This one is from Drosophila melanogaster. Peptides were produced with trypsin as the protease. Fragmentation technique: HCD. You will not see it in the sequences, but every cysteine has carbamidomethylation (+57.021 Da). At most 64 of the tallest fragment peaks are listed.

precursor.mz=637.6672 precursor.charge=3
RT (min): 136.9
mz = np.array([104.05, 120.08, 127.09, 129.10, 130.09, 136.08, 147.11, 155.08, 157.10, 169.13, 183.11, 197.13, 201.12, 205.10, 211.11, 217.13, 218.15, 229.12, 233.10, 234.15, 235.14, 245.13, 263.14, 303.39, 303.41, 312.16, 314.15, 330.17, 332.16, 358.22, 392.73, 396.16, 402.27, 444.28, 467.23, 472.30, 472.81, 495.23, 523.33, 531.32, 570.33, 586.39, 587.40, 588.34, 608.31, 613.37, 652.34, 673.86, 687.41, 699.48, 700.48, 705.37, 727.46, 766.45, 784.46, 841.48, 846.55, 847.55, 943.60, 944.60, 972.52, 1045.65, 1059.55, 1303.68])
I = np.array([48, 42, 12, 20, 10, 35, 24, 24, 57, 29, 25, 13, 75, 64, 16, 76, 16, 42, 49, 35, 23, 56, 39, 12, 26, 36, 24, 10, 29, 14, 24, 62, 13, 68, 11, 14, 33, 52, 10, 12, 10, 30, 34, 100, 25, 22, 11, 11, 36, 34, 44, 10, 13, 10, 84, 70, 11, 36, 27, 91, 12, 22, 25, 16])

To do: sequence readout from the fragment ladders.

Precursor at m/z 637.6672 and 3+, hence neutral mass 1909.980 Da.

Here is the y series, read from the C-terminus and starting from water plus a proton (19.018):
y1 147.11: +128.09 = K
y2 234.15: +87.04 = S
y4 444.28: +210.13 = a gap (could be L/I + P, in either order)
y5 531.32: +87.04 = S
y6 588.34: +57.02 = G
y7 687.41: +99.07 = V
y8 784.46: +97.05 = P
y9 841.48: +57.02 = G
y10 972.52: +131.04 = M
y11 1059.55: +87.03 = S
y13 1303.68: +244.13 = a gap (could be F + P, or L/I + M, in either order)
Taking the last y ion from MH+ leaves 607.31 = residues left unassigned

b ladder as read from the N-terminus, with a proton (1.007) as the base:
b2 233.10: +232.09 = a gap (could be M + T, in either order)
b3 396.16: +163.06 = Y
b4 495.23: +99.07 = V
b5 608.31: +113.08 = L/I
b6 705.37: +97.06 = P

The complement of y 1059.55 lies 147.07 from b 705.37: F

Sequence with mass gaps: <gap 232.09>YVLPFSMGPVGS<gap 210.13>SK. L stands for leucine or isoleucine, which have the same mass.

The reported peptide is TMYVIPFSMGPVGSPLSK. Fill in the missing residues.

TM accounts for the 232.09 gap (calc. 232.088).
PL accounts for the 210.13 gap (calc. 210.137).
Its calculated mass is 1909.968 Da, and the precursor gives 1909.980.

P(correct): 99%
Fragment assignments: 104.05 (imm. M), 120.08 (imm. F), 127.09 (GP-CO internal), 129.10 (y1-H2O), 130.09 (y1-NH3), 136.08 (imm. Y), 147.11 (y1), 155.08 (GP internal), 157.10 (VG internal), 169.13 (PV-CO internal), 183.11 (LS-H2O internal), 197.13 (PV internal), 201.12 (LS internal), 205.10 (a2), 217.13 (PF-CO internal), 233.10 (b2), 234.15 (y2), 235.14 (YV-CO internal), 245.13 (PF internal), 263.14 (YV internal), 314.15 (PFS-H2O internal), 332.16 (PFS internal), 358.22 (IPF internal), 392.73 (y8^2), 396.16 (b3), 444.28 (y4), 467.23 (a4), 495.23 (b4), 531.32 (y5), 570.33 (y6-H2O), 588.34 (y6), 608.31 (b5), 652.34 (y13^2), 687.41 (y7), 705.37 (b6), 766.45 (y8-H2O), 784.46 (y8), 841.48 (y9), 972.52 (y10), 1059.55 (y11), 1303.68 (y13)